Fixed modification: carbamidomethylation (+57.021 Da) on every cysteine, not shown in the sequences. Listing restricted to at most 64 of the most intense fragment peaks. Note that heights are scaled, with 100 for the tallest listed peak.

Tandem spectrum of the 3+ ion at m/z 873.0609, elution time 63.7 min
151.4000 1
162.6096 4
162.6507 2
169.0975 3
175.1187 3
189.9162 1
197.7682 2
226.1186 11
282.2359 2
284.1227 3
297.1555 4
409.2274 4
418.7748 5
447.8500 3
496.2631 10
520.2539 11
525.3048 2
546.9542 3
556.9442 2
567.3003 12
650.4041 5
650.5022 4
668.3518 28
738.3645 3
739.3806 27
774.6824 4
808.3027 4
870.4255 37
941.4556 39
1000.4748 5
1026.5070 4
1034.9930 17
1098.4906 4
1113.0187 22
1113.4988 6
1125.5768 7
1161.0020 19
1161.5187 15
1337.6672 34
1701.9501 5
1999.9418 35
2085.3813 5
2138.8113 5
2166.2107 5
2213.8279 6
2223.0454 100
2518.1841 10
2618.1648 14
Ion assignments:
- 175.1187: y1
- 409.2274: y3
- 496.2631: y4
- 567.3003: y5
- 668.3518: y6
- 739.3806: y7
- 870.4255: y8
- 941.4556: y9
- 1125.5768: y11
- 1337.6672: y13
- 1999.9418: y18
- 1000.4748: y18^2
- 1161.0020: y21^2
- 169.0975: b2
- 297.1555: b3
- 1034.9930: y19-H3PO4^2
- 2223.0454: y21-H3PO4
- 520.2539: b6-H3PO4
- 226.1186: int(PQ)
- 284.1227: int(PDA)
ID: APQPGS[+79.9663]PNYCKPDALAMATASPHR
Confidence in the match: 0.99
PTMs: phosphorylation on S6
Elemental formula: C108H170N33O37PS2
Calculated mass: 2616.1614 Da
Intensity explained: 73%
Cleavages seen: 13 of 23
Order taken from the database: A1-P2, P4-S6, P7-K11, P12-D13, A14-L15, P22-H23

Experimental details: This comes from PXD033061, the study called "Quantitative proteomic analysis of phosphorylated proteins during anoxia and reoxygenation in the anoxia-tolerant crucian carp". Species of origin: Carassius carassius. Brain tissue lysed, acetone-precipitated, reduced, alkylated and trypsin-digested; phosphopeptides enriched on TiO2; nano-LC C18 50 cm, 180 min gradient; Q Exactive data-dependent top-10 HCD, label-free quantitation. Sample details: material: brain; extract: phosphopeptides (TiO2 enrichment). Protease used: trypsin. Mass spectrometer: Q Exactive.